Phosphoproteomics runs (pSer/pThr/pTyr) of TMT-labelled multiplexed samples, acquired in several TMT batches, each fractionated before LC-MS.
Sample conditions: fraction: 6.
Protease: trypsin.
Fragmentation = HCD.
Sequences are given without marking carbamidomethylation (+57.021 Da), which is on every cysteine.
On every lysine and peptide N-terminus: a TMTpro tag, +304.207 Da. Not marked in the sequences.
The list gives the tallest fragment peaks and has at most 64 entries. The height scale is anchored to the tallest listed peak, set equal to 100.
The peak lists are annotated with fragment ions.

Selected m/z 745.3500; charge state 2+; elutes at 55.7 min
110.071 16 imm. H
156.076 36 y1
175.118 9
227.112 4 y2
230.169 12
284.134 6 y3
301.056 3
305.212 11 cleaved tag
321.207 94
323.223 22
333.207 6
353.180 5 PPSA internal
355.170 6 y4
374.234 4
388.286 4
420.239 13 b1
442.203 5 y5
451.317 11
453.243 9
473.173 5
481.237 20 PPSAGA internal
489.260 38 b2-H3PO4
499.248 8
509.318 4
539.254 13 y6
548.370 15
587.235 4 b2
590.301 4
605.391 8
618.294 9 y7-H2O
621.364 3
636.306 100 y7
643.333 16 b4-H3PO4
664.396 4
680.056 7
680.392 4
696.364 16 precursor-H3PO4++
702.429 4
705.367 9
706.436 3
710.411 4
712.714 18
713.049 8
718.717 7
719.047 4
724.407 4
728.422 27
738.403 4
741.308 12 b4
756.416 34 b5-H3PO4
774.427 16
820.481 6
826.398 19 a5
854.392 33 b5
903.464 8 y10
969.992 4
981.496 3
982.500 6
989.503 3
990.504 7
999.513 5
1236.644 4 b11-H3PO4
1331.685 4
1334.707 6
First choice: DS[Phospho]PGIPPSAGAH
P(correct): 99%
Alternative assignments: none close
Modified residues: phosphorylation on S2; Theoretical neutral mass: 1488.6935 Da; Intensity explained: 52%; Termini: one end was not made by the enzyme